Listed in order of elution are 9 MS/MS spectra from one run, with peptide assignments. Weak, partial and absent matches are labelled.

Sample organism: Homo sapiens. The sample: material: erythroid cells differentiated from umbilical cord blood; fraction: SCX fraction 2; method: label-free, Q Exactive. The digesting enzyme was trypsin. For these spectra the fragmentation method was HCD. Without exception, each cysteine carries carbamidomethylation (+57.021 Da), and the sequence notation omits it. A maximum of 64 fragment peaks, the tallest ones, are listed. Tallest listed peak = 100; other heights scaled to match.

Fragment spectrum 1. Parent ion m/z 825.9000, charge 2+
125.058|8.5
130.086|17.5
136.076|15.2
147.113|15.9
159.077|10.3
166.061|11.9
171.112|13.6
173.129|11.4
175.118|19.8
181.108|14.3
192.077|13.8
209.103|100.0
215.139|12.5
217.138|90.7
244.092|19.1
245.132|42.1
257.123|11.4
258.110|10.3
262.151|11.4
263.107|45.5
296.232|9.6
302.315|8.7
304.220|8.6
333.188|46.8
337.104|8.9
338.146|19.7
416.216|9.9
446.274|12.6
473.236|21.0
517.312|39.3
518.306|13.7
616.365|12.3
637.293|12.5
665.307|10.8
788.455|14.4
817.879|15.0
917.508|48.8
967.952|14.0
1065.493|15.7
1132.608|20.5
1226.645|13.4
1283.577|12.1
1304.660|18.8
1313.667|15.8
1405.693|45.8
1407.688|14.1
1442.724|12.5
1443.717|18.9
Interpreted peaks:
- 175.118: y_1+ +R
- 262.151: y_2+ +S
- 333.188: y_3+ +A
- 446.274: y_4+ +I
- 517.312: y_5+ +A
- 788.455: y_8+ +TAV
- 917.508: y_9+ +E
- 1132.608: y_11+ +SQ
- 1304.660: y_13+ +GD
- 1405.693: y_14+ +T
- 245.132: b_2+ +MI
- 217.138: a_2+
- 159.077: internal-TG
- 171.112: internal-AV
- 215.139: internal-IT
- 258.110: internal-QE
Hits:
  MITGDSQETAVAIASR as its M+1 isotope [0.90]
Monoisotopic mass: 1648.8090 Da
Neutral mass: 1649.785 Da (M+1 peak)
Order taken from the database: M1-I2, G4-D5, S6-Q7, T9-V11

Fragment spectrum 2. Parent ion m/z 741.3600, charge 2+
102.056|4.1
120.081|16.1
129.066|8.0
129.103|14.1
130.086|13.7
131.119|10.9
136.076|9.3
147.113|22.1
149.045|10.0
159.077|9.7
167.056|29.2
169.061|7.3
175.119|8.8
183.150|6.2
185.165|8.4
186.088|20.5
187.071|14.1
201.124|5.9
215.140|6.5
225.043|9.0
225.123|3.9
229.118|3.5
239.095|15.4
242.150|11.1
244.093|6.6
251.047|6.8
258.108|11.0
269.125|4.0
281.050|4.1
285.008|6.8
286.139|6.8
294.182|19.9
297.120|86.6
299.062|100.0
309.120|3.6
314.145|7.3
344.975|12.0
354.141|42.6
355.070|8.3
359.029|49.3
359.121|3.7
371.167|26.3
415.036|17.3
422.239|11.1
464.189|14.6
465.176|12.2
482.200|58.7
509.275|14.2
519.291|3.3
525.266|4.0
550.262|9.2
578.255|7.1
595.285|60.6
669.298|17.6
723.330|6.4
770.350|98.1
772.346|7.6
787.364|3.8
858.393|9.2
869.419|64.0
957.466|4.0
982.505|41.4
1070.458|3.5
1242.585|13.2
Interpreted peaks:
- 147.113: y_1+ +K
- 294.182: y_2+ +F
- 422.239: y_4+ +GA
- 509.275: y_5+ +S
- 669.298: y_6+ +C
- 770.350: y_7+ +T
- 869.419: y_8+ +V
- 982.505: y_9+ +L
- 186.088: b_2+ +QG
- 314.145: b_3+ +Q
- 371.167: b_4+ +G
- 129.103: y_1-H2O+
- 130.086: y_1-NH3+
- 169.061: b_2-NH3+
- 297.120: b_3-NH3+
- 354.141: b_4-NH3+
- 482.200: b_5-NH3+
- 595.285: b_6-NH3+
- 129.066: internal-GA
- 201.124: internal-VT
- 242.150: internal-QL
- 120.081: imm F
Hits:
  QGQGQLVTCSGAFK as its M+1 isotope [0.60]
  QGQGQ(deam)LVTCSGAFK [0.25]
Neutral mass: 1480.705 Da (M+1 peak)

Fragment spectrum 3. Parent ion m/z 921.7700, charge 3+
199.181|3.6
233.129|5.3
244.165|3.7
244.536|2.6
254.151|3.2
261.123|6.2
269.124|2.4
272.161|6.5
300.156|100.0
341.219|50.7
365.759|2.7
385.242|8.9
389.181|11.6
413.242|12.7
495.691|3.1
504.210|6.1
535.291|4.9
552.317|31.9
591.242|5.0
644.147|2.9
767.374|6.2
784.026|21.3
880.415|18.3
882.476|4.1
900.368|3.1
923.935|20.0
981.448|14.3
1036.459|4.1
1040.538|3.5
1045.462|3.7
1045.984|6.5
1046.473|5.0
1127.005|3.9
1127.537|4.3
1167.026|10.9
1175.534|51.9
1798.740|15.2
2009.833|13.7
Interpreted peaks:
- 244.165: y_2+ +PK
- 341.219: y_3+ +P
- 552.317: y_5+ +PN
- 882.476: y_9+
- 1040.538: y_11+ +SA
- 767.374: y_16++
- 880.415: y_18++ +PE
- 923.935: y_19++ +S
- 981.448: y_20++ +D
- 1045.462: y_21++ +Q
- 1127.005: y_22++ +Y
- 1175.534: y_23++ +P
- 300.156: b_3+ +ADL
- 413.242: b_4+ +I
- 535.291: y_5-NH3+
- 1036.459: y_21-H2O++
- 1167.026: y_23-NH3++
- 272.161: a_3+
- 385.242: a_4+
- 233.129: internal-PY-CO
- 254.151: internal-GVP
- 261.123: internal-PY
- 389.181: internal-PYQ
- 504.210: internal-PYQD
- 591.242: internal-PYQDS
Hits:
  ADLIPYQDSPEGPDHSSASSGVPNPPK as its M+1 isotope [0.90]
Monoisotopic mass: 2761.2831 Da
Neutral mass: 2762.288 Da (M+1 peak)
Order taken from the database: A1-L3, P10-E11, G12-S16, S17-A18, S19-V22, P23-N24, P26-K27

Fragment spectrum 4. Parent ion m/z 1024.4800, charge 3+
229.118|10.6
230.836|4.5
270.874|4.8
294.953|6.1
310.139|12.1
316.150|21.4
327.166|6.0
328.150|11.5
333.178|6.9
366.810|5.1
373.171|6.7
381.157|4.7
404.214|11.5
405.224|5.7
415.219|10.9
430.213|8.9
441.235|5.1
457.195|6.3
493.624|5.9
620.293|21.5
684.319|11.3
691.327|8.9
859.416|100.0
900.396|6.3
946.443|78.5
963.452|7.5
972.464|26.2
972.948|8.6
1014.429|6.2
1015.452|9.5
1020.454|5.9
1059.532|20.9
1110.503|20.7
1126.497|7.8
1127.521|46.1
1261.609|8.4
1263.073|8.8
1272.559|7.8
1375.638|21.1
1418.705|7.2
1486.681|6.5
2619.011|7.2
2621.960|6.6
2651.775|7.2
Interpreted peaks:
- 333.178: y_3+ +GEK
- 404.214: y_4+ +A
- 620.293: y_6+ +SE
- 691.327: y_7+ +A
- 859.416: y_9+ +PA
- 430.213: y_9++
- 946.443: y_10+ +S
- 1059.532: y_11+ +L
- 1375.638: y_14+ +DNS
- 972.464: y_19++
- 229.118: b_2+ +VE
- 373.171: b_4+ +GS
- 900.396: b_9+
- 1014.429: b_10+ +N
- 1127.521: b_11+ +L
- 316.150: y_3-NH3+
- 1486.681: y_15-NH3+
- 963.452: y_19-H2O++
- 1110.503: b_11-NH3+
- 310.139: internal-PTE-H2O
- 327.166: internal-SPAA
- 328.150: internal-PTE
- 441.235: internal-LPTE
- 457.195: internal-PTEE
- 684.319: internal-PTELQD
Hits:
  VEGSPTEEANLPTELQDNSLSPAASEAGEK as its M+1 isotope [0.85]
Monoisotopic mass: 3069.4262 Da
Neutral mass: 3070.418 Da (M+1 peak)
Order taken from the database: V1-E2, G3-S4, P5-A9, P12-Q16, D17-S19, P22-A23, S25-E26, G28-K30

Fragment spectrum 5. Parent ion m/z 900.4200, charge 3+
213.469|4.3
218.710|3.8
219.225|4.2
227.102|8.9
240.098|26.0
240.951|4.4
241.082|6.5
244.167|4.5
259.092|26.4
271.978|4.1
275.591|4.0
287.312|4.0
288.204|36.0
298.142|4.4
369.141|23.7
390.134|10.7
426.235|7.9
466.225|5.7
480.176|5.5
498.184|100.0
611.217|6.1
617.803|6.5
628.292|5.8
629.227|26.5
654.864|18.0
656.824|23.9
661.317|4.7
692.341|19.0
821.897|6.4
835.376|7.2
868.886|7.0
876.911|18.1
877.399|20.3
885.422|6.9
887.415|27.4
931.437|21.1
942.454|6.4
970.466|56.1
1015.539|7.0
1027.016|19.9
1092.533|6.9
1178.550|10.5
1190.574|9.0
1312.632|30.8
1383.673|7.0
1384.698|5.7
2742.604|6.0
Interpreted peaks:
- 288.204: y_2+ +LR
- 661.317: y_5+ +EED
- 887.415: y_7+ +PE
- 1312.632: y_11+
- 656.824: y_11++
- 1383.673: y_12+ +A
- 692.341: y_12++
- 885.422: y_15++ +QEE
- 970.466: y_17++ +GL
- 1027.016: y_18++ +L
- 1092.533: y_19++ +M
- 876.911: y_15-NH3++
- 240.098: b_2-H2O+
- 241.082: b_2-NH3+
- 369.141: b_3-H2O+
- 498.184: b_4-H2O+
- 629.227: b_5-H2O+
- 227.102: internal-PE
- 259.092: internal-EE
- 298.142: internal-EAP
- 390.134: internal-EEM
- 426.235: internal-PAEK
Hits:
  Q(deam)QEEMLGLQEEAPAEKPEEEDLR [0.70]
  QQEEMLGLQEEAPAEKPEEEDLR as its M+1 isotope [0.10]
  QQ(deam)EEMLGLQEEAPAEKPEEEDLR [0.10]
Neutral mass: 2698.238 Da

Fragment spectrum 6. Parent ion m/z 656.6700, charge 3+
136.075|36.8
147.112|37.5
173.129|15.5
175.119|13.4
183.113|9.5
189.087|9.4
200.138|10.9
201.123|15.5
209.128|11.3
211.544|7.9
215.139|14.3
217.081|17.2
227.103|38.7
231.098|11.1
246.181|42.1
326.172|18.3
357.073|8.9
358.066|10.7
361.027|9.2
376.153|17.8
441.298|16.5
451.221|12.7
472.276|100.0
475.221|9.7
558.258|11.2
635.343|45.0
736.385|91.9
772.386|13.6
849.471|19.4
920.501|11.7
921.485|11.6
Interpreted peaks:
- 147.112: y_1+ +K
- 246.181: y_2+ +V
- 472.276: y_4+ +PE
- 635.343: y_5+ +Y
- 736.385: y_6+ +T
- 849.471: y_7+ +L
- 920.501: y_8+ +A
- 772.386: b_7-H2O+
- 173.129: internal-VT-CO
- 183.113: internal-VT-H2O
- 201.123: internal-VT
- 215.139: internal-LT
- 227.103: internal-PE
- 231.098: internal-TE
- 326.172: internal-PEV
- 376.153: internal-PYD
- 475.221: internal-PYDV
- 136.075: imm Y
Hits:
  LPYDVTTEQALTYPEVK as its M+1 isotope [0.80]
  LPYDVTTEQ(deam)ALTYPEVK [0.05]
The 1 Da shift has two readings: isotope or deamidation.
Neutral mass: 1966.988 Da (M+1 peak)

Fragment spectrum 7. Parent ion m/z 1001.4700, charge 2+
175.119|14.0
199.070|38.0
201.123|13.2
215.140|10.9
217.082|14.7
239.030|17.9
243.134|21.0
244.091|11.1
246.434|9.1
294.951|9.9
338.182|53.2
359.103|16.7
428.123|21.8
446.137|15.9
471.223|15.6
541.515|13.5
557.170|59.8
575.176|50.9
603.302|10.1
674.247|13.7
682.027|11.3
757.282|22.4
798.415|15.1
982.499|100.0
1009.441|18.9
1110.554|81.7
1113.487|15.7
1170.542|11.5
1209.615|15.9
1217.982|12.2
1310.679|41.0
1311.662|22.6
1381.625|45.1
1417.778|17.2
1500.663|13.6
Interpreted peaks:
- 175.119: y_1+ +R
- 338.182: y_2+ +Y
- 798.415: y_6+
- 982.499: y_8+ +PS
- 1110.554: y_9+ +Q
- 1209.615: y_10+ +V
- 1310.679: y_11+ +T
- 359.103: b_3-H2O+
- 446.137: b_4-H2O+
- 575.176: b_5-H2O+
- 674.247: b_6-H2O+
- 199.070: internal-TN(deam)-H2O
- 201.123: internal-VT
- 217.082: internal-TN(deam)
Hits:
  CTN(deam)SEVTVQPSPYLSYR [0.85]
  CTNSEVTVQPSPYLSYR as its M+1 isotope [0.05]
The 1 Da shift has two readings: isotope or deamidation.
Monoisotopic mass: 2000.9150 Da
Neutral mass: 2000.925 Da
Order taken from the database: C1-V6, P10-S11, P12-S15

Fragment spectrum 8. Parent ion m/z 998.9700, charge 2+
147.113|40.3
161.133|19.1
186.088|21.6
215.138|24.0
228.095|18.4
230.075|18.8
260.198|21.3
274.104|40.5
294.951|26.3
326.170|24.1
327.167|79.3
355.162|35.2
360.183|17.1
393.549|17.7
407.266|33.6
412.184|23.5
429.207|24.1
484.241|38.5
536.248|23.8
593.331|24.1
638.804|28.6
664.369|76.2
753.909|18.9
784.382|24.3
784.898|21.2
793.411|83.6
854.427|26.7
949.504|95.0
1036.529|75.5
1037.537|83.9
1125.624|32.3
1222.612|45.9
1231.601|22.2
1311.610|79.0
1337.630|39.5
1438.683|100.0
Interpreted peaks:
- 147.113: y_1+ +K
- 260.198: y_2+ +L
- 407.266: y_3+ +F
- 593.331: y_5+ +GE
- 664.369: y_6+ +A
- 793.411: y_7+ +E
- 949.504: y_9+ +GV
- 1036.529: y_10+ +S
- 1222.612: y_11+ +W
- 1337.630: y_12+ +D
- 1438.683: y_13+ +T
- 274.104: b_3+ +ESG
- 355.162: b_4-H2O+
- 412.184: b_5-H2O+
- 186.088: internal-GQ
- 1037.537: y_10+ isotope
Hits:
  ESGVGQTDWSGVEAGEFLK as its M+1 isotope [0.90]
Monoisotopic mass: 1994.9222 Da
Neutral mass: 1995.925 Da (M+1 peak)
Order taken from the database: E1-G3, V4-Q6, G11-V12, G15-E16

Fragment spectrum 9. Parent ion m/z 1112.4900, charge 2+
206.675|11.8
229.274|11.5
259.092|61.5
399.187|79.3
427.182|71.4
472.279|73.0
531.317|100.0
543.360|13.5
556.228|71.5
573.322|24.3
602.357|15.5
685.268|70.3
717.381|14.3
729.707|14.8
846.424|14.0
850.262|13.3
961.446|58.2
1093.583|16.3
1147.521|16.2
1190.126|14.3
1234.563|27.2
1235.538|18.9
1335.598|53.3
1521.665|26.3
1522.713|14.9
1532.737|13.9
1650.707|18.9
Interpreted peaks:
- 531.317: y_5+
- 602.357: y_6+ +A
- 717.381: y_7+ +D
- 846.424: y_8+ +E
- 961.446: y_9+ +D
- 1147.521: y_10+ +W
- 1234.563: y_11+ +S
- 1335.598: y_12+ +T
- 1521.665: y_13+ +W
- 1650.707: y_14+ +E
- 427.182: b_4-NH3+
- 556.228: b_5-NH3+
- 685.268: b_6-NH3+
- 259.092: internal-EE
Hits:
  QTDVEEWTSWDEDAPTSVK as its M+1 isotope [0.90]
Monoisotopic mass: 2221.9651 Da
Neutral mass: 2222.965 Da (M+1 peak)
Order taken from the database: Q1-E5, P15-K19